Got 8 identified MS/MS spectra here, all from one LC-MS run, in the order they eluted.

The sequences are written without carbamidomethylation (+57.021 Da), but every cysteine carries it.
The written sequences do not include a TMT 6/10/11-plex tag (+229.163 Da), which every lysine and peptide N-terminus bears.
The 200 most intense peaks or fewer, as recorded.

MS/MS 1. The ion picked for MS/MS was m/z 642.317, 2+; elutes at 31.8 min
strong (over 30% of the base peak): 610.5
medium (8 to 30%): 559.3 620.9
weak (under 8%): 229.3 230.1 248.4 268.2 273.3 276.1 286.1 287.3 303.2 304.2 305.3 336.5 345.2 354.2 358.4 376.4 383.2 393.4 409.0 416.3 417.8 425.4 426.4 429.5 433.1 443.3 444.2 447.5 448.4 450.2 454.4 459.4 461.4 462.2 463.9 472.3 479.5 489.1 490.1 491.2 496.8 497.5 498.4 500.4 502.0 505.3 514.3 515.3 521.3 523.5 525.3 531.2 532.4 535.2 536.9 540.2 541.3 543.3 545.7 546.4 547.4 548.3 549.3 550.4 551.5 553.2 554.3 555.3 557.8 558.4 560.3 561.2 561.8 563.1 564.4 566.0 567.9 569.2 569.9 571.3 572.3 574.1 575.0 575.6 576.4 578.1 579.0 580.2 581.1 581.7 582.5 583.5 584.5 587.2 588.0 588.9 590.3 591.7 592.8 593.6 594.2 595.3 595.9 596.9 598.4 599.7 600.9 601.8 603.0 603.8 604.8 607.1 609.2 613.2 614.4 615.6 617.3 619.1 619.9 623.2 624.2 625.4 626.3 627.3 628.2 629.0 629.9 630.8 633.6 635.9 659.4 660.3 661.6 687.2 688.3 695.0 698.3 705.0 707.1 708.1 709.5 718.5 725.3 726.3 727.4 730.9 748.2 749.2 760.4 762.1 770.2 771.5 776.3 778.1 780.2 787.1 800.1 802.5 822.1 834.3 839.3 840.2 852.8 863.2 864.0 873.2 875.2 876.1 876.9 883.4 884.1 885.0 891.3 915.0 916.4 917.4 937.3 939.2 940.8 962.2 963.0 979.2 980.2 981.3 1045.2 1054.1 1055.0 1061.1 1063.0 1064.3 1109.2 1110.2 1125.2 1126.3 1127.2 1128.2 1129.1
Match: DVDQM[+15.9949]FQR - 0.90
Intensity explained: 7%; Backbone bonds with an ion: 1 of 7; Neutral mass: 1282.619 Da
Annotated peaks: b(3) 559.3, y(5) 725.3, b(3) isotope 560.3, y(5) isotope 726.3

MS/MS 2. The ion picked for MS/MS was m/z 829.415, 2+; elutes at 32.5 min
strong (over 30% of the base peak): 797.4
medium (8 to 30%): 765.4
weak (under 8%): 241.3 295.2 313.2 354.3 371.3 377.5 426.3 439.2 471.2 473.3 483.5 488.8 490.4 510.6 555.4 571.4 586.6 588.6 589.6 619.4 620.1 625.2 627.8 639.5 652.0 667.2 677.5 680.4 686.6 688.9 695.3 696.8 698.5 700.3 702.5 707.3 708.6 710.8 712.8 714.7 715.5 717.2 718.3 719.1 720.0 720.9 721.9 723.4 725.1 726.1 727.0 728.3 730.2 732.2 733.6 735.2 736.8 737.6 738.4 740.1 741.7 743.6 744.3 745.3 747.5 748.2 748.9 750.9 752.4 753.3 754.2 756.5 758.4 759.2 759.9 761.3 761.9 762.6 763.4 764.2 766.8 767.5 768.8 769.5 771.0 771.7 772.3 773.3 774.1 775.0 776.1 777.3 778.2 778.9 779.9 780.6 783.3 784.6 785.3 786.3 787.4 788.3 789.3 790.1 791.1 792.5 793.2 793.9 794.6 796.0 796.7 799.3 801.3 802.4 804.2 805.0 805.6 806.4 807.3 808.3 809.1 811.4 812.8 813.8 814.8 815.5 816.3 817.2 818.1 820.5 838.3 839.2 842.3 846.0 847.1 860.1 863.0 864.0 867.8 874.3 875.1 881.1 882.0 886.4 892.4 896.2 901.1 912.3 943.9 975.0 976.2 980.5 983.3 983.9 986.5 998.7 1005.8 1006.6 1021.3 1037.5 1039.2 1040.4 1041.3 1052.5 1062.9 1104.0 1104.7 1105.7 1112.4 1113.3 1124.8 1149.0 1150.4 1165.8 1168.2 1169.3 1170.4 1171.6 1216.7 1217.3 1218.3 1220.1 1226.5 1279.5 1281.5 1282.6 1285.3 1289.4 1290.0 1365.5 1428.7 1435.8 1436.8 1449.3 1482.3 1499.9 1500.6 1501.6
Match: M[+15.9949]IEM[+15.9949]DGTENK - 0.90
Intensity explained: 5%; Backbone bonds with an ion: 1 of 9; Neutral mass: 1656.815 Da
Annotated peaks: y(5) 777.3, prec-H2O++ 820.5, y(5) isotope 778.2

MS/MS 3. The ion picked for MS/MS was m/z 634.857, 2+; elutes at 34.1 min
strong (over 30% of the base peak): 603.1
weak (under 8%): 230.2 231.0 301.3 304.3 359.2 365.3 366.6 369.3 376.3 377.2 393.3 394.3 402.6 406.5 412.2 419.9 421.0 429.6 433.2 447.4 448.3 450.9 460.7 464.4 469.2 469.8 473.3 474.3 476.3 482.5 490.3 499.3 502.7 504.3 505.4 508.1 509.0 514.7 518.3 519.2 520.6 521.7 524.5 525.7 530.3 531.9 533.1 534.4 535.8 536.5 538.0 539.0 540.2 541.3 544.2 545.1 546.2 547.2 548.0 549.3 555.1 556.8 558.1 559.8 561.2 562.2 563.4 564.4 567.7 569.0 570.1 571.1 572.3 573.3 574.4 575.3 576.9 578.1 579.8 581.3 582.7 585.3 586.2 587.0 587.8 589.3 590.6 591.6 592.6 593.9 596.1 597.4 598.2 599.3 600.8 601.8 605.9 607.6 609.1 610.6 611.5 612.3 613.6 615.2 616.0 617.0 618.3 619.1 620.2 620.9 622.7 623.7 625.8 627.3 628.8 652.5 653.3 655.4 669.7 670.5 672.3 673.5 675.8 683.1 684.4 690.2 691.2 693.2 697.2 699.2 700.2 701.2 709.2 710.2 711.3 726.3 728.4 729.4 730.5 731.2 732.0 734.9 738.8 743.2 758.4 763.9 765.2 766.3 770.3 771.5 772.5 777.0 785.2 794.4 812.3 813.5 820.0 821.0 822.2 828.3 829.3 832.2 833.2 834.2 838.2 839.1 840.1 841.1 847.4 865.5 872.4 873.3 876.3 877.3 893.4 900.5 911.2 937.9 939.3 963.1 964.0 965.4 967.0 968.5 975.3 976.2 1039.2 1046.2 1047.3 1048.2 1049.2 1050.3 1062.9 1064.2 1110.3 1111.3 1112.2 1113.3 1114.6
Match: YM[+15.9949]GPAGAK - 0.90
Intensity explained: 2%; Backbone bonds with an ion: 0 of 7; Neutral mass: 1267.699 Da
Annotated peaks: prec-H2O++ 625.8

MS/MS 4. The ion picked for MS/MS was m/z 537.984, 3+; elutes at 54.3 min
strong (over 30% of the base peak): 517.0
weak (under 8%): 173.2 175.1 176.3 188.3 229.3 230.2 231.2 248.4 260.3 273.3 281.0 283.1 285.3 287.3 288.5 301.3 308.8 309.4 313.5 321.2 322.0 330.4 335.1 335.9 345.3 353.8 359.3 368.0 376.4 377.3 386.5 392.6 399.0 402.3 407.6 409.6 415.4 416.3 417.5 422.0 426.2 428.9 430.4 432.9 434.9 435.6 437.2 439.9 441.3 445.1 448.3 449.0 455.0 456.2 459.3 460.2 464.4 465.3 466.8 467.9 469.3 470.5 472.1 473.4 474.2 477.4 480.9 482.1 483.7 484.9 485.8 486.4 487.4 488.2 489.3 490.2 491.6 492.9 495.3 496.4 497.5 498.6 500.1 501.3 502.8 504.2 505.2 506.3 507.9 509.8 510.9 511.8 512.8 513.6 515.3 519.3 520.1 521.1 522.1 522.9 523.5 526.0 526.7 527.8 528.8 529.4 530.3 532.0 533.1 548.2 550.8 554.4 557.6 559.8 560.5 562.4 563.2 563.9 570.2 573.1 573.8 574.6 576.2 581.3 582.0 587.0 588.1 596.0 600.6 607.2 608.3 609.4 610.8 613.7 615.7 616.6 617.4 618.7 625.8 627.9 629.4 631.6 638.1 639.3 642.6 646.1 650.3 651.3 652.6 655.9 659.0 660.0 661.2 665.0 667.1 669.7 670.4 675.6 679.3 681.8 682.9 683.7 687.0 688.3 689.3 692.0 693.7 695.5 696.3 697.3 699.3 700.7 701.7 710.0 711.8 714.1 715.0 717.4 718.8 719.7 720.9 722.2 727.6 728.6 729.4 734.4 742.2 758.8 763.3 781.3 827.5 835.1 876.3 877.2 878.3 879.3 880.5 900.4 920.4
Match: M[+15.9949]KPEFEK - 0.90
Intensity explained: 1%; Backbone bonds with an ion: 0 of 6; Neutral mass: 1610.930 Da
Annotated peaks: y(2)-NH3 488.2, y(2)-NH3 isotope 489.3

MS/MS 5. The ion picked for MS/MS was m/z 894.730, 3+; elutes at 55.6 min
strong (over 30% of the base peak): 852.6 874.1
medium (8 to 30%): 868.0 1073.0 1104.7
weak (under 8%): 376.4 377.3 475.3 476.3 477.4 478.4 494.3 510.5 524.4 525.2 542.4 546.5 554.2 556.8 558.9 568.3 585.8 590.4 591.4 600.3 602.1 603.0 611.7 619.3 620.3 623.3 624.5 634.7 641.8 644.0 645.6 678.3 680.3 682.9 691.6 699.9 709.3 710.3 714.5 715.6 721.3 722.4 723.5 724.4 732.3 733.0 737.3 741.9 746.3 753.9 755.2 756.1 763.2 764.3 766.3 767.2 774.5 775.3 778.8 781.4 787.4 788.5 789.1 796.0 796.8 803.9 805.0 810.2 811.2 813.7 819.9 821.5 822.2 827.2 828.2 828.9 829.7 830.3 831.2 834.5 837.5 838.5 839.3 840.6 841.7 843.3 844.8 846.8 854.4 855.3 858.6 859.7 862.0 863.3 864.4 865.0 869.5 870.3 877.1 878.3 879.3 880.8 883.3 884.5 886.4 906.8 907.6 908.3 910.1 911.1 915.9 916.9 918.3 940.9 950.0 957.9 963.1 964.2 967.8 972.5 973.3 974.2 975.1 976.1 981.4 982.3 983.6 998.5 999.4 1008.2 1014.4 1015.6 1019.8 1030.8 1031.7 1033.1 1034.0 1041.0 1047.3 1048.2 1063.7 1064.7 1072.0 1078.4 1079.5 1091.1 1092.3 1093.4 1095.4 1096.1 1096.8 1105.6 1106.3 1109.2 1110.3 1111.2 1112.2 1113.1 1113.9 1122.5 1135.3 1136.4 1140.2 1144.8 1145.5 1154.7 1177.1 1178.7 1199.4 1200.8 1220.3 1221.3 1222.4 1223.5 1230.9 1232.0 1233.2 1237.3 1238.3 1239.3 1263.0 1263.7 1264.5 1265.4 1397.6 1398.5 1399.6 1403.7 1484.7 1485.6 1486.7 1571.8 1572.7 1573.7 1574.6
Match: TYEGM[+15.9949]M[+15.9949]HSSCQQEMMDVK - 0.99
Intensity explained: 20%; Backbone bonds with an ion: 6 of 17; Neutral mass: 2681.168 Da
Annotated peaks: y(5) 852.6, b(16)++ 1104.7, y(2) 475.3, y(3) 590.4, b(11)++ 787.4, y(4) 721.3, y(1) 376.4, b(13)++ 915.9, b(15)++ 1047.3, y(4) isotope 722.4, y(3) isotope 591.4, y(1) isotope 377.3

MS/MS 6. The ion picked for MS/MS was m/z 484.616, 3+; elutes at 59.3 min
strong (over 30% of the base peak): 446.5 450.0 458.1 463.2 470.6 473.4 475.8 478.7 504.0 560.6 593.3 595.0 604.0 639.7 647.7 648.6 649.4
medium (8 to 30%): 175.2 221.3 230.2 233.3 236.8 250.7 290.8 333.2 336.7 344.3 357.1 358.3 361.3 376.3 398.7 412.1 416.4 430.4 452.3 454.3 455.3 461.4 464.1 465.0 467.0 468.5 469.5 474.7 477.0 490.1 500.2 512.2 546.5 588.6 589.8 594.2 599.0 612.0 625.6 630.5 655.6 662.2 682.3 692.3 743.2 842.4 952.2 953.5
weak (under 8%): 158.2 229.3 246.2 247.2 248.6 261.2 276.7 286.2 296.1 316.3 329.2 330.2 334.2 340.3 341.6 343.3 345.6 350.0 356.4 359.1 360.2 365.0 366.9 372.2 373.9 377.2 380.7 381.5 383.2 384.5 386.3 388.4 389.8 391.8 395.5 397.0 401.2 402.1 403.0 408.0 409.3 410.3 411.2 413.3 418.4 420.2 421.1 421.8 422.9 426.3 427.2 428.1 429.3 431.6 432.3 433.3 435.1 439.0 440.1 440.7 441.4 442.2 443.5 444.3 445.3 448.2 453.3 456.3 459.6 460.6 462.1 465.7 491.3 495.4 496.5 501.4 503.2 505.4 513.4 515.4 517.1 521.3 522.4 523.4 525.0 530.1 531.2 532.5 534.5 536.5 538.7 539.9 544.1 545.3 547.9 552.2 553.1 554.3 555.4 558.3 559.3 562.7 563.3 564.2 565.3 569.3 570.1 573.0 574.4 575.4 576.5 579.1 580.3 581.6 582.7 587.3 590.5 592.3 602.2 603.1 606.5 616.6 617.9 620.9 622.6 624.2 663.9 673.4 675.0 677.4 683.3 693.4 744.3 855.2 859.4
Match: NRPYVFLSAR - 0.99
Intensity explained: 28%; Backbone bonds with an ion: 8 of 9; Neutral mass: 1450.826 Da
Annotated peaks: b(8)++ 604.0, y(5) 593.3, b(9)++ 639.7, b(7)++ 560.6, prec-H2O+++ 478.7, b(6)++ 504.0, b(9)-H2O++ 630.5, y(8)++ 477.0, y(6) 692.3, b(4)-NH3 743.2, b(2)++ 250.7, y(3) 333.2, y(1) 175.2, b(5)++ 430.4, y(5) isotope 594.2, b(2) 500.2, b(1) 344.3, b(4)-NH3 isotope 744.3, y(6) isotope 693.4, b(2) isotope 501.4

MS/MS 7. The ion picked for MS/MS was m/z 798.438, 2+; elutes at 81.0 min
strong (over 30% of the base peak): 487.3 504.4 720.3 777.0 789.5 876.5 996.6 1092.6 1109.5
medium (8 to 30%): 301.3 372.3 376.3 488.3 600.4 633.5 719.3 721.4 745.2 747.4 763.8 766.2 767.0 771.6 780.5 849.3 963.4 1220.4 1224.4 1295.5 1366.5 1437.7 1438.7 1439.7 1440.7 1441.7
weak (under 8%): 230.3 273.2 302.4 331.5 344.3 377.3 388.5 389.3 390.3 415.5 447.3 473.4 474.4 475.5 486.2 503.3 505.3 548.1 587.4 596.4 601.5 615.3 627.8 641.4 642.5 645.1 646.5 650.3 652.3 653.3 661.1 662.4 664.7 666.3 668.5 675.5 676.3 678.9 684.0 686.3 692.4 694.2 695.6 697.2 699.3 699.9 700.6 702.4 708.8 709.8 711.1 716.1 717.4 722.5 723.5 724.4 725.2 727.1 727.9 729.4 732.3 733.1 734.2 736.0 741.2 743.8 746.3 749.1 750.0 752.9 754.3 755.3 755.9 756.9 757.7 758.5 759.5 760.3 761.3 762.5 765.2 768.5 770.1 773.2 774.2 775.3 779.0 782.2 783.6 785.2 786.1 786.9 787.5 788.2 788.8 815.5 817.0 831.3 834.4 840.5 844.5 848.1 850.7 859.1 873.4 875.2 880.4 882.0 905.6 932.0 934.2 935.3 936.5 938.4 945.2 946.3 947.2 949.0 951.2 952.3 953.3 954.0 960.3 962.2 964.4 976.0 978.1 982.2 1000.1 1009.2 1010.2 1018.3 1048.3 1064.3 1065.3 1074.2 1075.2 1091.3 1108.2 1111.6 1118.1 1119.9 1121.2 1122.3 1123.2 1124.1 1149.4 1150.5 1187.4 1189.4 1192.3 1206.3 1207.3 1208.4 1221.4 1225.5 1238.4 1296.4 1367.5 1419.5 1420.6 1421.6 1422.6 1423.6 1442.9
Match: AADLFESEGAK - 0.99
Intensity explained: 49%; Backbone bonds with an ion: 10 of 10; Neutral mass: 1594.861 Da
Annotated peaks: y(8) 1109.5, b(3) 487.3, y(5) 720.3, prec-H2O++ 789.5, b(6) 876.5, y(3) 504.4, y(7) 996.6, b(8) 1092.6, b(5) 747.4, y(6) 849.3, b(4) 600.4, y(1) 376.3, y(4) 633.5, y(9) 1224.4, b(10) 1220.4, y(10) 1295.5, b(7) 963.4, b(1) 301.3, y(5) isotope 721.4, b(2) 372.3, b(3) isotope 488.3, y(2) 447.3, y(10) isotope 1296.4, y(3) isotope 505.3, b(10) isotope 1221.4, a(2) 344.3, a(1) 273.2, b(4) isotope 601.5, y(5)-H2O 702.4, y(9) isotope 1225.5, y(1) isotope 377.3, b(7) isotope 964.4

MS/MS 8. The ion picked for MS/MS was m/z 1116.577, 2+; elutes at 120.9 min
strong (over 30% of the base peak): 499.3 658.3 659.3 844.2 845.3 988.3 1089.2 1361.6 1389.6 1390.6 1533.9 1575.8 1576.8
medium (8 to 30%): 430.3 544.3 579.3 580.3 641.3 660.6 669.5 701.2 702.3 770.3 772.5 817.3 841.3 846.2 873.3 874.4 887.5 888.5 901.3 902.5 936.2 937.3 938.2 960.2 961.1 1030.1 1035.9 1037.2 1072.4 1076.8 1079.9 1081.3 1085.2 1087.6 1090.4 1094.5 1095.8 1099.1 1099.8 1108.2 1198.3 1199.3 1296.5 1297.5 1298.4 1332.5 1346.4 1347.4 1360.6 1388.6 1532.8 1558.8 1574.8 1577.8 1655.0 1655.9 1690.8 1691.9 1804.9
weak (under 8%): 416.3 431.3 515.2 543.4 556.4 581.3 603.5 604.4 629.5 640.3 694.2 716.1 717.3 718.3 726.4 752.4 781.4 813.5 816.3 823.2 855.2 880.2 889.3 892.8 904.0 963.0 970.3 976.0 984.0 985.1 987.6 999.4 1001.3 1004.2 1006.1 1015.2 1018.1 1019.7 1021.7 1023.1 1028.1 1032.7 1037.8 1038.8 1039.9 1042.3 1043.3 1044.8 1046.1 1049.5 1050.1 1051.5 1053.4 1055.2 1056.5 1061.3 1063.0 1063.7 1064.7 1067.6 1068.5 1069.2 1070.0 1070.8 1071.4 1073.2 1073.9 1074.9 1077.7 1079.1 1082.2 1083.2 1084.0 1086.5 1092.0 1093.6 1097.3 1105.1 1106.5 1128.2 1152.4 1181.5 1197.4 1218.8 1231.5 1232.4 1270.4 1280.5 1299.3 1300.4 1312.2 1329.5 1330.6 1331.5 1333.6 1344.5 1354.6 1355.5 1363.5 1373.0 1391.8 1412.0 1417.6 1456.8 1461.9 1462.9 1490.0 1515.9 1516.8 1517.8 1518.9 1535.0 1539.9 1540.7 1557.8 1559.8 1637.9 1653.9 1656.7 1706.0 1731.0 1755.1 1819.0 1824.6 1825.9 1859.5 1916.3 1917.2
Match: SLLDGEGPQAVGGQDVAFSR - 0.90
Intensity explained: 12%; Backbone bonds with an ion: 10 of 19; Neutral mass: 2231.139 Da
Annotated peaks: b(4) 658.3, b(6) 844.2, y(16) 1574.8, y(5) 579.3, y(14) 1388.6, b(11) 1296.5, b(7) 901.3, b(2) 430.3, y(15) 1517.8, b(3) 543.4, b(15) 1653.9, b(4)-H2O 640.3, y(15) isotope 1518.9, y(11) 1106.5, y(6) 694.2

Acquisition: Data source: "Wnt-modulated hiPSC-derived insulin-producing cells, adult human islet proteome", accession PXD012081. Organism of origin: Homo sapiens. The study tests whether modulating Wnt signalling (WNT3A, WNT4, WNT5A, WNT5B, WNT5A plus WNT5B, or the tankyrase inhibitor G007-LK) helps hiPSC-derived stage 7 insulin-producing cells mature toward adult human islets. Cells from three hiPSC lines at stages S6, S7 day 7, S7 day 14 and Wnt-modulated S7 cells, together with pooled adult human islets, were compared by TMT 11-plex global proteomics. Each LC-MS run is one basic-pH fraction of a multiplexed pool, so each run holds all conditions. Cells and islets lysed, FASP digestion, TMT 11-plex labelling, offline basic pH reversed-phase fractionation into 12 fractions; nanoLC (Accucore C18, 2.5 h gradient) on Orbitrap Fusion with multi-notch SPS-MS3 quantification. Conditions of this sample: run type: fraction series; material: hiPSC-derived pancreatic endocrine cells and adult pancreatic islets (mixed in TMT pool); extract: basic pH reversed-phase peptide fraction. The enzyme used for digestion was trypsin. Measured on Orbitrap Fusion (CID). Fragment m/z values are accurate only to about 0.5.